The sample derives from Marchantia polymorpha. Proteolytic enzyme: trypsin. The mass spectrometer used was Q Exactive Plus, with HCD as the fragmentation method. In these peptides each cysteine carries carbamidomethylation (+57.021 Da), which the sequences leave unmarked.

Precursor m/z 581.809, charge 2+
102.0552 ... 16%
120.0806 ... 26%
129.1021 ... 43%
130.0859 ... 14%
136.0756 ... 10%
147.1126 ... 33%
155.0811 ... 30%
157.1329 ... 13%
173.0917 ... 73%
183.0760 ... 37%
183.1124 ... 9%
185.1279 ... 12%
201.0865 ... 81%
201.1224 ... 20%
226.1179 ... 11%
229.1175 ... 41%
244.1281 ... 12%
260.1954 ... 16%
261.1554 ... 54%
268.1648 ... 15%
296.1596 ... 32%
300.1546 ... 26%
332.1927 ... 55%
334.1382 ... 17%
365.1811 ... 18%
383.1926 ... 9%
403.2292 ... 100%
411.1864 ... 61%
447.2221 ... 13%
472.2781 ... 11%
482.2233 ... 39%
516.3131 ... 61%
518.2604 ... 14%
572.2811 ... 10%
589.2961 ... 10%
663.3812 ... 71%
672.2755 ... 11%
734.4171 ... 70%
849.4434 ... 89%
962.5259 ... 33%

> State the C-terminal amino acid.
Lysine, K.

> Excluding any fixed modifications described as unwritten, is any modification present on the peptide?
No, none.

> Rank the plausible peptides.
EALDAFIAANK (0.99)

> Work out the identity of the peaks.
403.23	y4
849.44	y8
201.09	b2
173.09	a2
663.38	y6
734.42	y7
411.19	b4-H2O
516.31	y5
332.19	y3
261.16	y2
129.10	y1-H2O
229.12	internal-LD
482.22	b5-H2O
183.08	b2-H2O
962.53	y9
147.11	y1
296.16	b3-H2O
120.08	Imm-F
300.15	internal-ALD
201.12	internal-LD-CO
334.14	internal-DAF
102.06	a1
130.09	y1-NH3
157.13	internal-AL-CO
447.22	internal-LDAF
244.13	y2-NH3
185.13	internal-AL

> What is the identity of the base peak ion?
The ion observed at m/z 403.2292 is y4. It represents the last 4 residues (AANK), charge 1+.

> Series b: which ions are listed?
b2.

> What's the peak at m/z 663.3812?
The signal at m/z 663.3812 corresponds to y6, namely the last 6 residues (FIAANK), charge 1+.

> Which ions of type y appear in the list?
y1, y2, y3, y4, y5, y6, y7, y8 and y9.